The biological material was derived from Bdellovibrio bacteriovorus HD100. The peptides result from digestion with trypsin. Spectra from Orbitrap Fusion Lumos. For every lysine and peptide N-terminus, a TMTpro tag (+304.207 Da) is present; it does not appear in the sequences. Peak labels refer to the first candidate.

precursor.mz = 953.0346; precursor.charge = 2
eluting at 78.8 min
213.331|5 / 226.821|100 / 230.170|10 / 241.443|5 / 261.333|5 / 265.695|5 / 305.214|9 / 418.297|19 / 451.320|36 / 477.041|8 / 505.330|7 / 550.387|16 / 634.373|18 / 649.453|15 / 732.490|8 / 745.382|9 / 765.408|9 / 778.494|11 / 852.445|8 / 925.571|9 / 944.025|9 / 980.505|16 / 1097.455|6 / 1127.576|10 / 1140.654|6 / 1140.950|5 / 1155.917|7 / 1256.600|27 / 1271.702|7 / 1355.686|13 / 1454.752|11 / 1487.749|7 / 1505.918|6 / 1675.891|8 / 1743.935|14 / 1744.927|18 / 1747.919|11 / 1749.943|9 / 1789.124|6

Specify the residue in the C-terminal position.
Residue: lysine (K).

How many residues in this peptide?
Residue count: 11.

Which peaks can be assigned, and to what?
451.320 y1+; 550.387 y2+; 649.453 y3+; 778.494 y4+; 925.571 y5+; 1140.654 y7+; 1271.702 y8+; 1487.749 y10+; 418.297 b1+; 505.330 b2+; 634.373 b3+; 765.408 b4+; 852.445 b5+; 980.505 b6+; 1127.576 b7+; 1256.600 b8+; 1355.686 b9+; 1454.752 b10+; 944.025 prec-H2O++; 305.214 tag ion

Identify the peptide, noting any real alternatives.
#1 LSEMSQFEVVK | 0.99

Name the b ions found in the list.
b1, b2, b3, b4, b5, b6, b7, b8, b9 and b10.

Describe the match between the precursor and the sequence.
Computed m/z 953.0360, giving -1.5 ppm error.